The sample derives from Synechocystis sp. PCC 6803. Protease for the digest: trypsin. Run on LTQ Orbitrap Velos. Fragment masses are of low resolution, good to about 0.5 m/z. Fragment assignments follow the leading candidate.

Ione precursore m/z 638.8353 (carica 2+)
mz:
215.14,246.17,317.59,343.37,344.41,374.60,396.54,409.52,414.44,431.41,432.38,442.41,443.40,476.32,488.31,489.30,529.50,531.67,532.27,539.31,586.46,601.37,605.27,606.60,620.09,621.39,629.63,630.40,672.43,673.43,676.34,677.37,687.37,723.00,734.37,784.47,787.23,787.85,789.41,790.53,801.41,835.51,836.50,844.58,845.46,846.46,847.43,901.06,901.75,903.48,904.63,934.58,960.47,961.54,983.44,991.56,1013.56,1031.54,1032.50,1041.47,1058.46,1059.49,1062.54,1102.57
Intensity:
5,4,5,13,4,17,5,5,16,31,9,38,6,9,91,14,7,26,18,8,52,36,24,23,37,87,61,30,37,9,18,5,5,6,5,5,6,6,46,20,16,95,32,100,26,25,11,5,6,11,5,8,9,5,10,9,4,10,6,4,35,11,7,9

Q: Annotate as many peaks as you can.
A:
m/z 676.34: y6+
m/z 789.41: y7+
m/z 846.46: y8+
m/z 431.41: b4+
m/z 488.31: b5+
m/z 601.37: b6+
m/z 845.46: b8+
m/z 1102.57: b11+
m/z 629.63: prec-H2O++
m/z 489.30: b5+ isotope
m/z 677.37: y6+ isotope
m/z 790.53: y7+ isotope
m/z 847.43: y8+ isotope

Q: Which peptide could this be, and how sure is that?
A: [Acetyl]-TLSSGLPM[Oxidation]GSLR (90%)